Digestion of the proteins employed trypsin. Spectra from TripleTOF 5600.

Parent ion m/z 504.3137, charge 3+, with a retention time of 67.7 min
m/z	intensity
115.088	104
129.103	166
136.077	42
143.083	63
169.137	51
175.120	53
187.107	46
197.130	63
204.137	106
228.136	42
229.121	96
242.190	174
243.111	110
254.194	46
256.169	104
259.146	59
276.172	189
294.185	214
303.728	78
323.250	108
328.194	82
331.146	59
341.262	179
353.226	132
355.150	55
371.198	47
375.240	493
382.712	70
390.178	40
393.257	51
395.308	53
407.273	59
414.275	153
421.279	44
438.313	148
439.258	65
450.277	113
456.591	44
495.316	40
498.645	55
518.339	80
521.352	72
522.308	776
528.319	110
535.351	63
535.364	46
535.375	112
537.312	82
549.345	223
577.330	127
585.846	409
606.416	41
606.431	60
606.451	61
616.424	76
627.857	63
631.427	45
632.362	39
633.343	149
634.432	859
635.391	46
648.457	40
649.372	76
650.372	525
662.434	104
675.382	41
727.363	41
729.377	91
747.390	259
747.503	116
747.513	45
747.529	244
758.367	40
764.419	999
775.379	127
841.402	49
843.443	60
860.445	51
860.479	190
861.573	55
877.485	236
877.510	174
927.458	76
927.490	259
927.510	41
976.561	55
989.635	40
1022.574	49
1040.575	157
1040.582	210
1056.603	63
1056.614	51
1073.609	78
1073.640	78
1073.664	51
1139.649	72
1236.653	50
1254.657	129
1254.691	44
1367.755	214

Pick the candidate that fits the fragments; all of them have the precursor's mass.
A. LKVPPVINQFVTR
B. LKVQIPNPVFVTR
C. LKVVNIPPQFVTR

Final answer: A, LKVPPVINQFVTR. b and y ions matched: 18 for A, 6 for B and 8 for C.

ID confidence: 0.99
Peaks accounted for: 175.12 is y1 +R, 276.17 is y2 +T, 375.24 is y3 +V, 522.31 is y4 +F, 650.37 is y5 +Q, 764.42 is y6 +N, 382.71 is y6(2+), 877.49 is y7 +I, 439.26 is y7(2+), 976.56 is y8 +V, 1073.61 is y9 +P, 537.31 is y9(2+), 585.85 is y10(2+) +P, 242.19 is b2 +LK, 341.26 is b3 +V, 438.31 is b4 +P, 535.36 is b5 +P, 634.43 is b6 +V, 747.51 is b7 +I, 861.57 is b8 +N, 989.64 is b9 +Q, 495.32 is b9(2+), 259.15 is y2-NH3, 632.36 is y5-H2O, 633.34 is y5-NH3, 747.39 is y6-NH3, 860.48 is y7-NH3, 1056.60 is y9-NH3, 528.32 is y9-H2O(2+), 577.33 is y10-NH3(2+), 323.25 is b3-H2O, 421.28 is b4-NH3, 518.34 is b5-NH3, 616.42 is b6-H2O, 498.65 is precursor-NH3(3+), 197.13 is VP internal, 228.14 is IN internal, 243.11 is NQ internal, 294.19 is VPP internal, 407.27 is PPVI internal, 649.37 is PPVINQ internal